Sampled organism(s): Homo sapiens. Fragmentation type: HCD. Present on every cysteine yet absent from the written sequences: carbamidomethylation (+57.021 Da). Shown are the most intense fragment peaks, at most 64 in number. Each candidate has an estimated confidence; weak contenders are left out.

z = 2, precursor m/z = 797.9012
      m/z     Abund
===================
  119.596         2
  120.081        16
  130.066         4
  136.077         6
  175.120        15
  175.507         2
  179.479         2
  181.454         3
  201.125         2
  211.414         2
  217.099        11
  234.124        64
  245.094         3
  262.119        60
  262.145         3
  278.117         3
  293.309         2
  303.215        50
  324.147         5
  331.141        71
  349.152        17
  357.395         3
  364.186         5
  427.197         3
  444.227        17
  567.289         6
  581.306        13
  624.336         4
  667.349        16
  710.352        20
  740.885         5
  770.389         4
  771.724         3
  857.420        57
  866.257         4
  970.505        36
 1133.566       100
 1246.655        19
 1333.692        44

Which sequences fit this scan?
NFSIYIFEYDKR
Reliability: high, 99%
Other possibilities: none

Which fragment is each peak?
imm. F 120.08, imm. Y 136.08, y1 175.12, SI internal 201.13, a2 234.12, b2-NH3 245.09, b2 262.12, y2 303.22, b3-H2O 331.14, b3 349.15, SIY internal 364.19, b4-H2O 444.23, y8(2+) 567.29, y4 581.31, y10(2+) 667.35, y5 710.35, y11(2+) 740.89, y6 857.42, y7 970.51, y8 1133.57, y9 1246.66, y10 1333.69

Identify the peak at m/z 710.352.
mz=710.352; ion=y5; description=the last 5 residues (EYDKR), charge 1+

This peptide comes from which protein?
EEF1A lysine methyltransferase 1 (EEF1AKMT1, Q8WVE0), residues 96 to 107.

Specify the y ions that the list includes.
y1, y2, y4, y5, y6, y7, y8, y9, y10 and y11.